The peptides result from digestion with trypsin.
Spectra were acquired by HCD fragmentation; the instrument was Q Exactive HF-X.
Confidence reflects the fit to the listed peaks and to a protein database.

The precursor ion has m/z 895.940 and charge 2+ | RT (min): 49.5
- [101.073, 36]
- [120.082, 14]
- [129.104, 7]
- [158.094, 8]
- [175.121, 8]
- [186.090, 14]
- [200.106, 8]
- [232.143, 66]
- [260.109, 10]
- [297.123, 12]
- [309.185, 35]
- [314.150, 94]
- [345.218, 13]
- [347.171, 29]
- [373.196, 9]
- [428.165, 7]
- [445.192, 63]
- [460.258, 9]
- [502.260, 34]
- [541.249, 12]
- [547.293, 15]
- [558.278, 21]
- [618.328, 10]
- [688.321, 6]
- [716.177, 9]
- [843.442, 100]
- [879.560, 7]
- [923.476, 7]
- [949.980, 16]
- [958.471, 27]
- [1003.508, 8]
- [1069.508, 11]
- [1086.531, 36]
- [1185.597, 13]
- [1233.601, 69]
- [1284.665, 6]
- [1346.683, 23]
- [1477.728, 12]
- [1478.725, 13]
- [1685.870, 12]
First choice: NAQMIFQDPQASLN(deam)GR
Confidence: high, 99%
Mods: deamidation on N14; Formula: C75H119N23O26S; Theoretical neutral mass: 1789.8417 Da; Intensity explained: 82%; Cleavages seen: 13 of 15; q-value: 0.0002
Interpreted peaks: y8 = 843.442, b3 = 314.150, y11 = 1233.601, y2 = 232.143, b4 = 445.192, y10 = 1086.531, Imm-Q = 101.073, y3 = 347.171, y9 = 958.471, y12 = 1346.683, b5 = 558.278, y5 = 547.293, Imm-F = 120.082, b2 = 186.090, y13 M+1 = 1478.725, b5-17 = 541.249, y13 = 1477.728, b3-17 = 297.123, y10-17 = 1069.508, y6 = 618.328, int(QM) = 260.109, y4 = 460.258, int(QMI) = 373.196, y1 = 175.121, a2 = 158.094, int(AQ) = 200.106, b4-17 = 428.165, b6-17 = 688.321